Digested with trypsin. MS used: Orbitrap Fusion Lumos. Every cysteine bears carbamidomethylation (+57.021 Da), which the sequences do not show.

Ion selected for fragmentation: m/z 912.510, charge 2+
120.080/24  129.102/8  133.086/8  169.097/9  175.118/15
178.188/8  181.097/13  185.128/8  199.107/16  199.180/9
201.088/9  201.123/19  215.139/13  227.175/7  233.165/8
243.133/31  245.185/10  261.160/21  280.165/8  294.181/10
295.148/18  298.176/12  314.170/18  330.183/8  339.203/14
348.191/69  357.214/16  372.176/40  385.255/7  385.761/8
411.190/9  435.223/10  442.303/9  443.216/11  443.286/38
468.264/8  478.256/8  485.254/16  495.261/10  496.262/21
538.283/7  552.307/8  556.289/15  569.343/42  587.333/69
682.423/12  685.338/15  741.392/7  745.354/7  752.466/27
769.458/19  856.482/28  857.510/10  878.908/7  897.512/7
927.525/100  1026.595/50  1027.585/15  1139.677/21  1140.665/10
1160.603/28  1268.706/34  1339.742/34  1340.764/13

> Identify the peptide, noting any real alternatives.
{"LEEIAELVASSLPSPLR": 0.99}

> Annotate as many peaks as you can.
175.118 (y1), 185.128 (internal IA), 201.088 (internal AE), 201.123 (internal SL), 215.139 (a2), 243.133 (b2), 280.165 (internal SLP-H2O), 298.176 (internal SLP), 314.170 (internal EIA), 372.176 (b3), 385.255 (y3), 485.254 (b4), 538.283 (b5-H2O), 552.307 (y5-NH3), 556.289 (b5), 569.343 (y5), 682.423 (y6), 685.338 (b6), 769.458 (y7), 856.482 (y8), 927.525 (y9), 1026.595 (y10), 1139.677 (y11), 1268.706 (y12), 1339.742 (y13)

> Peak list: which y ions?
y1, y3, y5, y6, y7, y8, y9, y10, y11, y12 and y13.